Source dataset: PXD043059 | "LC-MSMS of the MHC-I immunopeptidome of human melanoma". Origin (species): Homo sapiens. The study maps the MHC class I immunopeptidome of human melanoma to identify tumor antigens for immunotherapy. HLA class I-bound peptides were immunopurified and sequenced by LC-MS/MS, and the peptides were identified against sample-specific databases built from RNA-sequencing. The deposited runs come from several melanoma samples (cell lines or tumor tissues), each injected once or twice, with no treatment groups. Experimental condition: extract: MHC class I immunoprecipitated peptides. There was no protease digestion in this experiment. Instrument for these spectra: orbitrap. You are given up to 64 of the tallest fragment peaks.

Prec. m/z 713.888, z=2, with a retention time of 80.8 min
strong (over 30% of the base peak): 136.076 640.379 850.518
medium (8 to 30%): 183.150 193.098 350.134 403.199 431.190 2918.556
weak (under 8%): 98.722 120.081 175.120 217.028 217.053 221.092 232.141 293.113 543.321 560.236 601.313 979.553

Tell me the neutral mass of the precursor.
Mass (neutral) 1425.761 Da, computed as (m/z − 1.00728) × 2.

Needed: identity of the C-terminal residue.
Arginine, R.

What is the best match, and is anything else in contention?
QVGYEPLPPTIGR
Conf.: 99%
Other possibilities: none

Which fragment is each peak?
175.12 [y1], 232.14 [y2], 543.32 [y5], 640.38 [y6], 850.52 [y8], 979.55 [y9], 431.19 [b4-17], 560.24 [b5-17], 193.10 [internal-GY-28], 221.09 [internal-GY], 293.11 [internal-YE], 350.13 [internal-GYE], 136.08 [immonium Y]

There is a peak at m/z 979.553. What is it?
Peak m/z 979.553 -> y9: the last 9 residues (EPLPPTIGR), charge 1+.

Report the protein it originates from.
Mitochondrial carrier homolog 2 (MTCH2, Q9Y6C9), residues 29 to 41.